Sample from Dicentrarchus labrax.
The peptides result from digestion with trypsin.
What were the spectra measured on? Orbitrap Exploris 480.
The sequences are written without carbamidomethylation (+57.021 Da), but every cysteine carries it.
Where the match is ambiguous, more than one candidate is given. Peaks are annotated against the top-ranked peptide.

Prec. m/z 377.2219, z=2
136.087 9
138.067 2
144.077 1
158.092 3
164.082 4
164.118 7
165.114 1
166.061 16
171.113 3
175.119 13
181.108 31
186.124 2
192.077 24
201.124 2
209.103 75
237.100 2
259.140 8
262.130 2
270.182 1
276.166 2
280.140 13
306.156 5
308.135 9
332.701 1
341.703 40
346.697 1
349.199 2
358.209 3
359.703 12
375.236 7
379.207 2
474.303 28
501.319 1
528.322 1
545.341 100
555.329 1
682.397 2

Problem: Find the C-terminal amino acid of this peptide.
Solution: Arginine, R.

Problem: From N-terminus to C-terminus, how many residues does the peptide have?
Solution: It has 7 residues.

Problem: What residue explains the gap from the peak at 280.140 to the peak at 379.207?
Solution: The interval measures 99.067 and matches valine (V), residue mass 99.068.

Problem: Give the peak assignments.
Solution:
- y1 +R, 175.119
- y2 +T, 276.166
- y3 +V, 375.236
- y4 +V, 474.303
- y5 +A, 545.341
- y6 +H, 682.397
- y6++, 341.703
- b2 +AH, 209.103
- b3 +A, 280.140
- b4 +V, 379.207
- y1-NH3, 158.092
- y2-NH3, 259.140
- y3-NH3, 358.209
- y6-H2O++, 332.701
- b3-H2O, 262.130
- a2, 181.108
- AV internal, 171.113
- VT internal, 201.124
- AVV internal, 270.182

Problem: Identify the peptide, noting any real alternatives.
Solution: AHAVVTR, very strong

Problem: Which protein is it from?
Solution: Serotransferrin (A0A8C4EL87), residues 300 to 306; it is shared, with other genes numbering 6.

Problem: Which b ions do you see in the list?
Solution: b2, b3 and b4.

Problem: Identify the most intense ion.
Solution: The peak at m/z 545.341 is the ion y5, which here means the last 5 residues (AVVTR), charge 1+.